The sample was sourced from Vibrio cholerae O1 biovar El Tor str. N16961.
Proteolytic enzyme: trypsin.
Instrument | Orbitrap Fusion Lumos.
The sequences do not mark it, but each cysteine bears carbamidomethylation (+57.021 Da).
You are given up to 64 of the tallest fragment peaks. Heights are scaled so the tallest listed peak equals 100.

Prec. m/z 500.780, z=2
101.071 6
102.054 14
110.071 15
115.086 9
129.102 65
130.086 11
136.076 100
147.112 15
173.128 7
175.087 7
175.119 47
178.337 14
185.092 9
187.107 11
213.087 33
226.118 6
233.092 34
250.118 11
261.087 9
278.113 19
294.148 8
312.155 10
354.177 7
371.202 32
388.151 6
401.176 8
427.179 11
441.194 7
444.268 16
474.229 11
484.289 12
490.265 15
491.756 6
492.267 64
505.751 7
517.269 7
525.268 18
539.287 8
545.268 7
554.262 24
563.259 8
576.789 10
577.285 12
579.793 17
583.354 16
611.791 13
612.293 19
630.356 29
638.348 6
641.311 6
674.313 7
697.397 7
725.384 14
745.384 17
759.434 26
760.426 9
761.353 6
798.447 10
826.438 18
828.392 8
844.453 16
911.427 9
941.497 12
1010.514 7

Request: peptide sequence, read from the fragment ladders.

Precursor neutral mass is 999.545 Da (m/z 500.780, charge state 2+).

y ladder, read from the C-terminal end, beginning with water plus a proton (19.018):
y1 175.119: +156.101 = R
y(n) 517.269: +342.150 = an unassigned stretch
y(n) 630.356: +113.087 = L/I
y(n) 745.384: +115.028 = D
y(n) 844.453: +99.069 = V
Delta mass, final y ion to intact peptide (MH+): 156.10 = R

b-ion series, N-terminus onward, starting at 1.007 (a proton):
b(n) 371.202: +370.195 = an unassigned stretch
b(n) 484.289: +113.087 = L/I
b(n) 583.354: +99.065 = V
b(n) 697.397: +114.043 = N
b(n) 826.438: +129.041 = E
MH+ less water exceeds the last b ion by 156.10, corresponding to R

The peptide that matches is RVDIVNER, with a calculated mass of 999.546 Da. Note that the steps do not separate L from I.

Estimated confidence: 99%
Assigned peaks:
- 102.054: Imm-E
- 175.119: y(1)
- 354.177: b(3)-NH3
- 371.202: b(3)
- 401.176: y(3)-NH3
- 484.289: b(4)
- 492.267: parent-NH3++
- 517.269: y(4)
- 583.354: b(5)
- 630.356: y(5)
- 697.397: b(6)
- 745.384: y(6)
- 798.447: a(7)
- 826.438: b(7)
- 844.453: y(7)